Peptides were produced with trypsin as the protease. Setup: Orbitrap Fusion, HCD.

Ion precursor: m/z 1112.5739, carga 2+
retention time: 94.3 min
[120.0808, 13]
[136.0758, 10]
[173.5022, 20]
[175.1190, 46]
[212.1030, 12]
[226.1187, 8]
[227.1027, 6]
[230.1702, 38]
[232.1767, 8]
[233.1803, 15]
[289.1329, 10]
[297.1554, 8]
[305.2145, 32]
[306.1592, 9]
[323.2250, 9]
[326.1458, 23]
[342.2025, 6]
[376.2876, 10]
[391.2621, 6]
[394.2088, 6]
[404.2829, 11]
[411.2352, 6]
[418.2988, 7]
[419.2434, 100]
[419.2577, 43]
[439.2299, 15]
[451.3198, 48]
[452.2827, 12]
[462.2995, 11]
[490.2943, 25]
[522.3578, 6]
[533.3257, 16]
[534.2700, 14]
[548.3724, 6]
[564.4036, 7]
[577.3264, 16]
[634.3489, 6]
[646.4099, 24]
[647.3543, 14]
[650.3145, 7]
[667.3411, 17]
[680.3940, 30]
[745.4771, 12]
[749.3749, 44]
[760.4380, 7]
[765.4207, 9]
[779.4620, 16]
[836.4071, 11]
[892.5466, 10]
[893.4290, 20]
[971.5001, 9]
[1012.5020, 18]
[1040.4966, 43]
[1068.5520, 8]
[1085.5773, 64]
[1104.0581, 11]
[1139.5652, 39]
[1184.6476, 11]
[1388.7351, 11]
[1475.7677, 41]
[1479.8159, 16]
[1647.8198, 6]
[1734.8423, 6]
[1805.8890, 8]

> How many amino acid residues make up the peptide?
Residues: 18.

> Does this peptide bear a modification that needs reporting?
Yes, it is modified: a TMTpro tag on the N-terminus.

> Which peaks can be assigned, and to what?
y1 +R at 175.1190; y2 +M at 306.1592; y3 +I at 419.2434; y4 +D at 534.2700; y5 +L at 647.3543; y6 +I at 760.4380; y9 +PNN at 1085.5773; y10 +V at 1184.6476; y12 +GF at 1388.7351; y13 +S at 1475.7677; y15 +GD at 1647.8198; y16 +S at 1734.8423; b1 +[+304.2071]-N at 419.2577; b2 +A at 490.2943; b3 +S at 577.3264; b4 +G at 634.3489; b5 +D at 749.3749; b6 +S at 836.4071; b7 +G at 893.4290; b8 +F at 1040.4966; b9 +V at 1139.5652; b15 at 1805.8890; y2-17 at 289.1329; y8-17 at 971.5001; y9-17 at 1068.5520; a1 at 391.2621; a2 at 462.2995; a8 at 1012.5020; parent-17^2 at 1104.0581; int PN at 212.1030; int PNN at 326.1458; int ILD at 342.2025; int PNNI at 439.2299; int PNNILD at 667.3411; imm(F) at 120.0808; tag ion at 305.2145

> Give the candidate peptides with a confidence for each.
[+304.2071]-NASGDSGFVPNNILDIMR
Certainty: 0.99

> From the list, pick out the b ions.
b1, b2, b3, b4, b5, b6, b7, b8, b9 and b15.

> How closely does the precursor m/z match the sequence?
Expected m/z 1112.5712; deviation +2.4 ppm.

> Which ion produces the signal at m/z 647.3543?
The m/z 647.3543 peak is y5, meaning the last 5 residues (LDIMR), charge 1+.

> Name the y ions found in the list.
y1, y2, y3, y4, y5, y6, y9, y10, y12, y13, y15 and y16.